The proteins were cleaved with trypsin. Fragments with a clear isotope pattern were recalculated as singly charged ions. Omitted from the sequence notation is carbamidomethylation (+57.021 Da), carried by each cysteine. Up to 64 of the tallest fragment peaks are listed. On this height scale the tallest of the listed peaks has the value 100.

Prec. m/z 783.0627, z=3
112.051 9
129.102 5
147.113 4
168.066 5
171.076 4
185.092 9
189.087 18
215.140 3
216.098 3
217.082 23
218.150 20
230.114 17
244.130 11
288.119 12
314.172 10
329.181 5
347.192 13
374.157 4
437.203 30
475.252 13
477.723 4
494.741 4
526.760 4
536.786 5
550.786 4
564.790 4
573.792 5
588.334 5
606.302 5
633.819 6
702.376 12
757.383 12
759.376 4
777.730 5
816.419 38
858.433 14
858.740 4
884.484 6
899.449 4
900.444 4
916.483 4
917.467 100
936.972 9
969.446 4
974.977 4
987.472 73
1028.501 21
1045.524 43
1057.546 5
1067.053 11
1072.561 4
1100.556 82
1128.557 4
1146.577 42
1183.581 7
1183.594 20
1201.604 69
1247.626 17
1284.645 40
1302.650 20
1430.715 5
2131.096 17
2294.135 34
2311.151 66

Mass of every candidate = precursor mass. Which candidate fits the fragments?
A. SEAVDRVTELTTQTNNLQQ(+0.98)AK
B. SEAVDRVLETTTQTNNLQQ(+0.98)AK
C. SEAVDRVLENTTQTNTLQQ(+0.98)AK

Option A: SEAVDRVTELTTQTNNLQQ(+0.98)AK. The number of matched b and y ions is 24 for A, 22 for B and 10 for C.

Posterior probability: 98%
Identified fragments:
- 147.113: y1
- 218.150: y2
- 347.192: y3
- 475.252: y4
- 588.334: y5
- 702.376: y6
- 816.419: y7
- 917.467: y8
- 1045.524: y9
- 1146.577: y10
- 573.792: y10(2+)
- 1247.626: y11
- 2131.096: y19
- 217.082: b2
- 288.119: b3
- 757.383: b7
- 858.433: b8
- 987.472: b9
- 1100.556: b10
- 550.786: b10(2+)
- 1201.604: b11
- 1302.650: b12
- 1430.715: b13
- 936.972: b17(2+)
- 129.102: y1-H2O
- 329.181: y3-H2O
- 899.449: y8-H2O
- 900.444: y8-NH3
- 1028.501: y9-NH3
- 1128.557: y10-H2O
- 564.790: y10-H2O(2+)
- 1057.546: y19-NH3(2+)
- 1183.594: b11-H2O
- 1284.645: b12-H2O
- 189.087: a2
- 1072.561: a10
- 215.140: internal-LT
- 216.098: internal-TN
- 230.114: internal-TQ